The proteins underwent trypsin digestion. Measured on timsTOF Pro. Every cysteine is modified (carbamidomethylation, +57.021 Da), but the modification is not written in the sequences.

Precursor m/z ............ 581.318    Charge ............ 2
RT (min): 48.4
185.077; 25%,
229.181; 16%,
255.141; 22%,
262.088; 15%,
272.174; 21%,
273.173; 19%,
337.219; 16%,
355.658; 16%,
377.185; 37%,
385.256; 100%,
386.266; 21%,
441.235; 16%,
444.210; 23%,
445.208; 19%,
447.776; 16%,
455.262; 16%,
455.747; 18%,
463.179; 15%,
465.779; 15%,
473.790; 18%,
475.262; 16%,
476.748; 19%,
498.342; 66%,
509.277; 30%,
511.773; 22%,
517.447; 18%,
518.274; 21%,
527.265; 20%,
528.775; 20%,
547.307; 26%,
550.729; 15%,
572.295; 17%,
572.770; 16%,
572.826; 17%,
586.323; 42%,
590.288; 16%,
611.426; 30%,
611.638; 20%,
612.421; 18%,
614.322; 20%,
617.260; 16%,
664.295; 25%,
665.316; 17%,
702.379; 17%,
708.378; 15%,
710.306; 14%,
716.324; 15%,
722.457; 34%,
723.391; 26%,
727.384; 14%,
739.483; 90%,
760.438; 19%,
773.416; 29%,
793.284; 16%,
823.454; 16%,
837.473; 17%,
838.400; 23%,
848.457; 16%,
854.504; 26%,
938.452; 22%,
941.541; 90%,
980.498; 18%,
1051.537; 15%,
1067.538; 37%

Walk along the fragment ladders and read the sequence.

The uncharged mass of the precursor at m/z 581.318 (2+) is 1160.621 Da.

Here is the y series, read from the C-terminus and starting from water plus a proton (19.018):
y2 272.174: +253.156 = a gap, perhaps P + R
y3 385.256: +113.082 = L/I
y4 498.342: +113.086 = L/I
y5 611.426: +113.084 = L/I
y6 739.483: +128.057 = Q
y7 854.504: +115.021 = D
y8 941.541: +87.037 = S
Subtract the last y ion from the whole peptide (MH+): 220.09 = a gap, perhaps G + Y

What the steps support is [220.09 Da]SDQLLL[253.156 Da]; they leave the rest open. Each L may be isoleucine.

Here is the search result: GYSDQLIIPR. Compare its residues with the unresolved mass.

220.09 Da is GY, whose residues add up to 220.085.
253.156 Da is PR, whose residues add up to 253.154.
Total: 1160.619 Da calculated, 1160.621 Da from the precursor.

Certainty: very high
Marked peaks:
272.174	y2+
385.256	y3+
444.210	int SDQL
498.342	y4+
611.426	y5+
664.295	b6+
722.457	y6-NH3+
739.483	y6+
854.504	y7+
941.541	y8+